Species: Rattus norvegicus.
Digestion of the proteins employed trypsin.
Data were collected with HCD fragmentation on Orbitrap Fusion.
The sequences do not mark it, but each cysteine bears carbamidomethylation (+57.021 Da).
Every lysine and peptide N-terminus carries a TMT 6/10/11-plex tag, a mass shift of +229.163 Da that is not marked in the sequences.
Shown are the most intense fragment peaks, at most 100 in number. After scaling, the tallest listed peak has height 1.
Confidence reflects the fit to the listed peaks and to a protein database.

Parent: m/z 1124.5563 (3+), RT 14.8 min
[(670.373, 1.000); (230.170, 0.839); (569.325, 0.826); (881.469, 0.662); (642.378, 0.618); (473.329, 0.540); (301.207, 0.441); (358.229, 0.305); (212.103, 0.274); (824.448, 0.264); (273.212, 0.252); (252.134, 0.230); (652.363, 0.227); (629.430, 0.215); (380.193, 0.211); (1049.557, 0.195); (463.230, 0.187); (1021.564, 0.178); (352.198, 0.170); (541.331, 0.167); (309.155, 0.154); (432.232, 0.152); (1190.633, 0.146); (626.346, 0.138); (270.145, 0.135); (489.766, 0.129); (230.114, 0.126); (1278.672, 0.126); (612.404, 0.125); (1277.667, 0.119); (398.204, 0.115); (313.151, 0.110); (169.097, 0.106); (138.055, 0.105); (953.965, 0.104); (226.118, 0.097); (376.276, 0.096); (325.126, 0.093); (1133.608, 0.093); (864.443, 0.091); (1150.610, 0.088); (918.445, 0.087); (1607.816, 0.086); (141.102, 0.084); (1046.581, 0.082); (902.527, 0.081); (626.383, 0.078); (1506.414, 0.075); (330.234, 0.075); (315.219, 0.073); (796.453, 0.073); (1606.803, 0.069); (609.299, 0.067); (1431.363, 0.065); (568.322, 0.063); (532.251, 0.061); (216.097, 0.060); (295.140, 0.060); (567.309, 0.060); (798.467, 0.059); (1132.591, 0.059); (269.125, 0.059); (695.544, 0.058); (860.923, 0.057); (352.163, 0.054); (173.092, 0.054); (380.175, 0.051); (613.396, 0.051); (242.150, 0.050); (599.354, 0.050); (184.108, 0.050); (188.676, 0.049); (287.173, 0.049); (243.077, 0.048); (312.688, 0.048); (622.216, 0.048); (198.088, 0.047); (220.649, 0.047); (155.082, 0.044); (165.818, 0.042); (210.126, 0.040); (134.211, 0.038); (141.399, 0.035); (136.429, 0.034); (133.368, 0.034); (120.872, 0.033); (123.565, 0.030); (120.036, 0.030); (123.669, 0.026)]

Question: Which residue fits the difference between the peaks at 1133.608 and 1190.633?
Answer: Gap of 57.025 observed, consistent with residue mass 57.021 for glycine (G).

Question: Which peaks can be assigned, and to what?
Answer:
  670.37 b5
  230.17 whole tag
  569.33 b4
  881.47 b8
  642.38 a5
  473.33 y2
  301.21 b1
  358.23 b2
  212.10 int PN
  824.45 b7
  273.21 a1
  252.13 int PAT-H2O
  652.36 b5-H2O
  629.43 y3
  380.19 int PGGPA
  1049.56 b10
  1021.56 a10
  541.33 a4
  309.16 int PGGP
  1190.63 y10
  270.15 int PAT
  230.11 int TQ
  1278.67 b12
  612.40 y3-NH3
  1277.67 y11
  398.20 int PATQ
  313.15 int PNT
  169.10 int PA
  226.12 int GPA
  376.28 y1
  1133.61 y9
  864.44 b8-NH3
  1150.61 b11
  1607.82 y16+i
  141.10 int PA-CO
  1046.58 y8
  902.53 y6
  330.23 a2
  315.22 y3^2
  796.45 a7
  1606.80 y16
  216.10 int NT
  295.14 int PNT-H2O
  567.31 y9^2
  798.47 y5-NH3
  1132.59 b11-H2O
  269.13 int GPN
  860.92 y18^2
  173.09 int AT
  184.11 int PN-CO
  198.09 int NT-H2O
  155.08 int GP

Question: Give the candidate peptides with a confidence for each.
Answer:
1) AGPNTPGGPATQSTAGGGGGGGGTSGSGSSGERPK (prob. 0.99)

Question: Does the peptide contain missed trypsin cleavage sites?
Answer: There are none.